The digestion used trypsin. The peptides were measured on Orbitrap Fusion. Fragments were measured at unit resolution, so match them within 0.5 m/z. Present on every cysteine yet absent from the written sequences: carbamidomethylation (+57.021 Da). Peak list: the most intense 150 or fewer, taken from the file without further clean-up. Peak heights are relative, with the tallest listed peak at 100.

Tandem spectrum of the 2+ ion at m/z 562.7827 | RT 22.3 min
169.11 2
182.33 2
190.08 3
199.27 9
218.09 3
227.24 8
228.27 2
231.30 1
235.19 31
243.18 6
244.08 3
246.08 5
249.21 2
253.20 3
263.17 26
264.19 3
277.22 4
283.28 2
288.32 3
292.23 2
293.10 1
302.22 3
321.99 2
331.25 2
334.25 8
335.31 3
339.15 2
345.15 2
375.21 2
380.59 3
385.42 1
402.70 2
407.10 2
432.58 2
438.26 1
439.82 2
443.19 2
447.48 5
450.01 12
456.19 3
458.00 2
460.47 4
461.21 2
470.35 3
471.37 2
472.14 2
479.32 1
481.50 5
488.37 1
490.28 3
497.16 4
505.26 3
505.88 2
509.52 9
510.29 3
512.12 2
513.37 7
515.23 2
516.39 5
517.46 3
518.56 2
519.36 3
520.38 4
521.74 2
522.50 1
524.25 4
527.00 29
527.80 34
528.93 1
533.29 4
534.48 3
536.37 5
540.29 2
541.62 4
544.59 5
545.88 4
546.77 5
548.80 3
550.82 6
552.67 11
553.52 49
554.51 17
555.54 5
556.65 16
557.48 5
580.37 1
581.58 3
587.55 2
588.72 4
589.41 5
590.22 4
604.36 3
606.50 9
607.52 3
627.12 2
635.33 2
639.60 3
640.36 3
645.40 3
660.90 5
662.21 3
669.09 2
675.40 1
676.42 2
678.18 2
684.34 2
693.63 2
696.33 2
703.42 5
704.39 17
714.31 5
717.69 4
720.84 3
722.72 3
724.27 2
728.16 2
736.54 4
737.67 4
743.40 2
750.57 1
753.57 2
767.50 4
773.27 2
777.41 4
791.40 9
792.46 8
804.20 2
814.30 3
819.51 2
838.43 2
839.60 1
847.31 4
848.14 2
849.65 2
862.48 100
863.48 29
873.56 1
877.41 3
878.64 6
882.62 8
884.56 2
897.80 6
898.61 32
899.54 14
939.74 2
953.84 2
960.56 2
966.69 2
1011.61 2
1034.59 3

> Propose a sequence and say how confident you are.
{"YVASDVDSIR": "99%"}

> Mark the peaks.
235.19 = a2; 263.17 = b2; 288.32 = y2; 334.25 = b3; 490.28 = y4; 553.52 = precursor-H2O++; 589.41 = y5; 704.39 = y6; 791.40 = y7; 862.48 = y8; 863.48 = y8 M+1

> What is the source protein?
Hydrogenase assembly protein HupF (B2M23_13635, A0AAC9QVR8), residues 56 to 65 (not unique: other genes encoding it, 2).

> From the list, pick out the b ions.
b2 and b3.

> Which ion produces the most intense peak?
The ion y8 gives the peak at m/z 862.48; it corresponds to the last 8 residues (ASDVDSIR), charge 1+.